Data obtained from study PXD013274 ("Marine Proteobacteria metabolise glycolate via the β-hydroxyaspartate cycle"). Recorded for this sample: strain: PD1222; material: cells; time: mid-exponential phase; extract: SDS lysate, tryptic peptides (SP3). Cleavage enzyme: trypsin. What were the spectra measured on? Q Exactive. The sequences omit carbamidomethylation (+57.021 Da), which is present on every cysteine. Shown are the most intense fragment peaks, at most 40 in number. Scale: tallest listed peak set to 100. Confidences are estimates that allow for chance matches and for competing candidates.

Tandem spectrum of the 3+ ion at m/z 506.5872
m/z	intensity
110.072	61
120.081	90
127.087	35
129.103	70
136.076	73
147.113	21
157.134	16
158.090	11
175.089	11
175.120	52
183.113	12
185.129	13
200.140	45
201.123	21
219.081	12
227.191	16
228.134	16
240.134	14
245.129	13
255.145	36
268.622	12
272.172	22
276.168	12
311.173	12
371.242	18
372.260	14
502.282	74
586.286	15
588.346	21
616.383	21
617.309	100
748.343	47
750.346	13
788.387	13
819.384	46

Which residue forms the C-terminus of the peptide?
Arginine, R.

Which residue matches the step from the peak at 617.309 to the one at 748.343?
The gap equals 131.034 and corresponds to methionine (M), which has a residue mass of 131.040.

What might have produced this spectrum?
EQGVTAIAMDMVPR
Assignment confidence: near certain

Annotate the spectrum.
- y1-NH3, 158.090
- y1, 175.120
- y2-NH3, 255.145
- y2, 272.172
- y3, 371.242
- y4, 502.282
- b6, 586.286
- y5, 617.309
- y6, 748.343
- y7, 819.384

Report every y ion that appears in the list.
y1, y2, y3, y4, y5, y6 and y7.

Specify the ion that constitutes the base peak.
At m/z 617.309: y5, corresponding to the last 5 residues (DMVPR), charge 1+.